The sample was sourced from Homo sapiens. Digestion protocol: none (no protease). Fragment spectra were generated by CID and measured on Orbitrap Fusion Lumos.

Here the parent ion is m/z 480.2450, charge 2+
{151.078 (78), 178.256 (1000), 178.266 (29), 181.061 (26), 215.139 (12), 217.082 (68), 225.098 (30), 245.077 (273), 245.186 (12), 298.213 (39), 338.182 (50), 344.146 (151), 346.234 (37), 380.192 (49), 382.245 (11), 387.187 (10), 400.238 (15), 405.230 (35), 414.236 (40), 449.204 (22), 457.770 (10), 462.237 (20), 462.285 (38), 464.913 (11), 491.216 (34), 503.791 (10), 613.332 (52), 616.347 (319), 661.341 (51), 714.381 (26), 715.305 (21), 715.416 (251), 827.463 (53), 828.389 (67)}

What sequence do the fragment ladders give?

In neutral form, the 2+ precursor at m/z 480.2450 has a mass of 958.475 Da.

y series (read from the C-terminus; start 19.018, water plus a proton):
y2 245.186: +226.168 = tentatively L/I + L/I
y3 382.245: +137.059 = H
y5 616.347: +234.102 = a gap, perhaps A + Y, or F + S, or H + P
y6 715.416: +99.069 = V
Whole peptide (MH+) minus the last y ion: 244.07 = a gap, perhaps D + E

b ladder from the N-terminus, baseline proton = 1.007:
b2 245.077: +244.070 = a gap, perhaps D + E, or M(+15.99) + P
b3 344.146: +99.069 = V
b4 491.216: +147.070 = F
b6 715.305: +224.089 = a gap, perhaps H + S
b7 828.389: +113.084 = L/I
The last b ion falls 113.08 short of MH+ minus water, which corresponds to L/I

Joining the ladders at b 491.216 and y 382.245: 87.03 = S

The steps fix [gap 244.070]VFSHLL, where a mass stands for residues that they leave open. I and L are not distinguished.

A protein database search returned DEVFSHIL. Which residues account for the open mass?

244.070: DE, 244.070 by calculation
Its calculated mass is 958.476 Da, and the precursor gives 958.475.

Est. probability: 99%
Marked peaks: a2 (217.082), SH internal (225.098), b2 (245.077), y2 (245.186), SHI internal (338.182), b3 (344.146), y3 (382.245), b4 (491.216), y5 (616.347), b6 (715.305), y6 (715.416), b7 (828.389)